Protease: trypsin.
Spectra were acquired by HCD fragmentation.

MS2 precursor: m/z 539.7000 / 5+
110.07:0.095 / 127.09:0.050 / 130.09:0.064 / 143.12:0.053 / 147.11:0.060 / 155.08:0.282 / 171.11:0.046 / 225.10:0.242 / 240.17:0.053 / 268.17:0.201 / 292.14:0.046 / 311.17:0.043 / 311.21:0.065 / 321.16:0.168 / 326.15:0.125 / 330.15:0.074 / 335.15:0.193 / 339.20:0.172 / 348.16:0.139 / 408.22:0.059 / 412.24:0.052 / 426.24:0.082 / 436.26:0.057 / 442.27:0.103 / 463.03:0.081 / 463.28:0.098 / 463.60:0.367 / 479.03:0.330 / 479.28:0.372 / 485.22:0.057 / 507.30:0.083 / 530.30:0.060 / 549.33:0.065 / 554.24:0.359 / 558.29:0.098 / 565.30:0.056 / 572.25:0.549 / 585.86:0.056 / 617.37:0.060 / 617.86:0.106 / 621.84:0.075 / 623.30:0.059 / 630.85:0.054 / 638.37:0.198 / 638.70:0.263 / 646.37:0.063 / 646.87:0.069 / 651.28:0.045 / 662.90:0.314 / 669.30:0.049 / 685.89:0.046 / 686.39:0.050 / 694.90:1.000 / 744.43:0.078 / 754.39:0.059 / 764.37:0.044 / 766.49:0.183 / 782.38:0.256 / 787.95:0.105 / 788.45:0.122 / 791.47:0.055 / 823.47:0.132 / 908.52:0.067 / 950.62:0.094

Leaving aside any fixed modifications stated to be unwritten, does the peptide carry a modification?
Yes. To report: oxidation on M17.

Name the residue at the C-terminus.
Lysine [K].

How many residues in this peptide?
26 residues.

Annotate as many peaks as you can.
147.11,y1
766.49,y7
950.62,y9
549.33,y10 2+
617.86,y11 2+
412.24,y11 3+
646.37,y12 2+
694.90,y13 2+
463.60,y13 3+
744.43,y14 2+
787.95,y15 2+
823.47,y16 2+
908.52,y18 2+
638.37,y19 3+
225.10,b2
485.22,b4
572.25,b5
669.30,b6
335.15,b6 2+
782.38,b7
130.09,y1-NH3
585.86,y11-CH4SO 2+
662.90,y13-CH4SO 2+
791.47,y16-CH4SO 2+
554.24,b5-H2O
326.15,b6-H2O 2+
764.37,b7-H2O
754.39,a7
127.09,int PG-CO
143.12,int GL-CO
155.08,int PG
171.11,int GL
268.17,int LPG
292.14,int PGH
330.15,int PYS-H2O
339.20,int PGLA
348.16,int PYS
426.24,int PGLAS
558.29,int PYSPL
623.30,int PGHM[+15.9949]AL
110.07,immonium H
638.70,y19 3+ iso1
646.87,y12 2+ iso1
788.45,y15 2+ iso1

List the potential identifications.
SHPYSPLPGLASVPGHM[+15.9949]ALPRPGVIK
Posterior probability: 99%

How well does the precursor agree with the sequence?
Computed m/z 539.6968, giving +6.0 ppm error.

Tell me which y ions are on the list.
y1, y7, y9, y10, y11, y12, y13, y14, y15, y16, y18 and y19.